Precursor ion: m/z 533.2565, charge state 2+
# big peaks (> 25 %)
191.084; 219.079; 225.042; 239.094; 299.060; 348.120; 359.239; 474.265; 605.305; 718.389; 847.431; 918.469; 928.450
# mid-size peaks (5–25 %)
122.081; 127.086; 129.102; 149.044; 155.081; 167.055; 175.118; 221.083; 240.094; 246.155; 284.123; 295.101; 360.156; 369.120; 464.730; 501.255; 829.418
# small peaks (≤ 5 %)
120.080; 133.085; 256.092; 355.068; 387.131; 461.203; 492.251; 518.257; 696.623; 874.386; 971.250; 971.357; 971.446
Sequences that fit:
1. M[+15.9949]AELMDLAR - high, 99%
Chemical formula: C43H76N12O15S2
Precursor error: -0.9 ppm
Share of listed intensity explained: 62%
Bonds covered: 8 of 8
Neutral mass: 1064.498 Da
Ion assignments: 155.081 b2-CH4SO | 175.118 y1 | 191.084 a2 | 219.079 b2 | 246.155 y2 | 284.123 b3-CH4SO | 348.120 b3 | 359.239 y3 | 360.156 internal LMD | 461.203 b4 | 474.265 y4 | 501.255 precursor-CH4SO++ | 605.305 y5 | 718.389 y6 | 829.418 y7-H2O | 847.431 y7 | 918.469 y8

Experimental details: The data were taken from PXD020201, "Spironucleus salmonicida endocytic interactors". Sample source (organism): Spironucleus salmonicida. Sample details: extract: native anti-HA co-immunoprecipitation eluate. Proteins were cut into peptides with trypsin. Measured on Orbitrap Fusion Lumos.